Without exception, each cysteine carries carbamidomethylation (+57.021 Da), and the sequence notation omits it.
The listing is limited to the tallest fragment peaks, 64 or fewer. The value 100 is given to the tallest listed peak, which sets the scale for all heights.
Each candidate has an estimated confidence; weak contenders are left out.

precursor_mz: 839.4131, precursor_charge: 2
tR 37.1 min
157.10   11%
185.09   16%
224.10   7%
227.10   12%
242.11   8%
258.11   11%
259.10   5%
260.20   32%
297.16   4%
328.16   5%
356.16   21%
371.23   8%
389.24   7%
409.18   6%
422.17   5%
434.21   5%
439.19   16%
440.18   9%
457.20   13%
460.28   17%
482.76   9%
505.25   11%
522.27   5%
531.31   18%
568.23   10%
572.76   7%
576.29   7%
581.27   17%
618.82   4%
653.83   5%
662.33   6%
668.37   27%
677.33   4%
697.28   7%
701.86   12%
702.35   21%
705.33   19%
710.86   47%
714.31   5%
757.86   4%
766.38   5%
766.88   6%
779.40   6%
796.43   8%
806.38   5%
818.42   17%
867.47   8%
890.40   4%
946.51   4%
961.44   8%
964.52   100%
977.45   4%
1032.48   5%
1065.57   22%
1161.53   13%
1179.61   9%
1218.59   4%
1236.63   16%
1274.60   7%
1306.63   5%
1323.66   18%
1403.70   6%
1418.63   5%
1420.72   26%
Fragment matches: {"y9": 964.52, "y14^2+": 710.86, "y2": 260.20, "y6": 668.37, "y14": 1420.72, "y10": 1065.57, "internal PSGN": 356.16, "y14-NH3^2+": 702.35, "y5": 531.31, "y13": 1323.66, "y4": 460.28, "internal PS": 185.09, "y12": 1236.63, "internal PSGNT": 457.20, "internal EP": 227.10, "y14-H2O^2+": 701.86, "b3": 258.11, "internal PAQHA": 505.25, "internal PS-CO": 157.10, "y9^2+": 482.76, "y11": 1179.61, "y7": 796.43, "y8": 867.47, "y3-H2O": 371.23, "internal PSG": 242.11, "internal PAQHAA": 576.29, "internal PSG-H2O": 224.10, "y3": 389.24, "b8-NH3": 697.28, "y13^2+": 662.33, "internal HAAE": 409.18, "y15-H2O^2+ isotope": 766.88, "y14-NH3": 1403.70, "y7-NH3": 779.40, "internal PAQH": 434.21, "internal SGN": 259.10, "b15": 1418.63, "y15-H2O^2+": 766.38, "y13-NH3^2+": 653.83, "y13-NH3": 1306.63, "b8": 714.31, "internal PAQ": 297.16, "y12^2+": 618.82, "y9-H2O": 946.51}
Leading candidate: GAEPSGNTPAQHAAEIK, 0.99
Chemical formula: C70H112N22O26
Calculated monoisotopic mass: 1676.8118 Da
Intensity explained: 78%
Bond coverage: 13 of 16
Protein: Extra-cytoplasmic Solute Receptor protein (bug, Q1LR19)
Location: 291-307
Protein's organism: Cupriavidus metallidurans
Neutral mass: 1676.812 Da
Termini: one end was not made by the enzyme

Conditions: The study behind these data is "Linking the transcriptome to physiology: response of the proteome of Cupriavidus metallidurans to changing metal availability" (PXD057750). The specimen is from Cupriavidus metallidurans CH34. Peptides were generated by digestion with trypsin. Setup: Orbitrap Exploris 480, HCD.